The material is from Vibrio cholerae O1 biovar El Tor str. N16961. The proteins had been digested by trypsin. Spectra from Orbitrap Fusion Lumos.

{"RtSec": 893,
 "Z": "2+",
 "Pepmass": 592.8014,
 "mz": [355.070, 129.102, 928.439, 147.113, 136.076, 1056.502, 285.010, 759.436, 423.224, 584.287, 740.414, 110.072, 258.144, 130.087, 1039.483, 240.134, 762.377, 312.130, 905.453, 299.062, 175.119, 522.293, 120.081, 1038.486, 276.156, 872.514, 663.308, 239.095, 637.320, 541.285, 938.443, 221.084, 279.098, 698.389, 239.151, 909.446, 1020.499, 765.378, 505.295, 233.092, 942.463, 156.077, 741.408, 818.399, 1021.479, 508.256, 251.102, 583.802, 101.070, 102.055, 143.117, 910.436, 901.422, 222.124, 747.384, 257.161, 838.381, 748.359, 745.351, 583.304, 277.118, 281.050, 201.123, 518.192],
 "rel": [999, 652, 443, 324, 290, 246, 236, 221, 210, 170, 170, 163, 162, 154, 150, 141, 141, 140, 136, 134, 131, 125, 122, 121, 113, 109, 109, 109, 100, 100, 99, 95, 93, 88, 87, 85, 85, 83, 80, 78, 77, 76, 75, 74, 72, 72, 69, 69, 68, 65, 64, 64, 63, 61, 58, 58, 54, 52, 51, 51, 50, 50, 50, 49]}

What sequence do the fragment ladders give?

Precursor (2+) at m/z 592.8014: neutral mass 1183.588 Da.

In the y series, reading runs from the C-terminus and begins at water plus a proton (19.018):
y1 147.113: +128.095 = K
y2 276.156: +129.043 = E
y3 423.224: +147.068 = F
y4 522.293: +99.069 = V
y5 637.320: +115.027 = D
y6 765.378: +128.058 = Q
y7 928.439: +163.061 = Y
y8 1056.502: +128.063 = Q
What remains between the final y ion and the whole peptide (MH+)? 128.09 = K

b series, read from the N-terminus, beginning at a proton (1.007):
b2 257.161: +256.154 = perhaps K + Q (order unknown)
b? 663.308: +406.147 = unidentified residues
b? 762.377: +99.069 = V
b? 909.446: +147.069 = F
b? 1038.486: +129.040 = E
How far from the last b ion to MH+ minus water? 128.10 = K

Matched to KQYQDVFEK, 1183.587 Da calc.

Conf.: very strong, 99%
Peaks accounted for: 101.07 = immonium Q, 102.06 = immonium E, 120.08 = immonium F, 129.10 = y1-H2O, 130.09 = y1-NH3, 136.08 = immonium Y, 147.11 = y1, 239.15 = b2-H2O, 240.13 = b2-NH3, 257.16 = b2, 258.14 = y2-H2O, 276.16 = y2, 277.12 = internal-FE, 423.22 = y3, 522.29 = y4, 583.80 = precursor-H2O^2+, 584.29 = precursor-NH3^2+, 637.32 = y5, 663.31 = b5, 745.35 = b6-NH3, 748.36 = y6-NH3, 762.38 = b6, 765.38 = y6, 909.45 = b7, 910.44 = y7-H2O, 928.44 = y7, 1038.49 = b8, 1039.48 = y8-NH3, 1056.50 = y8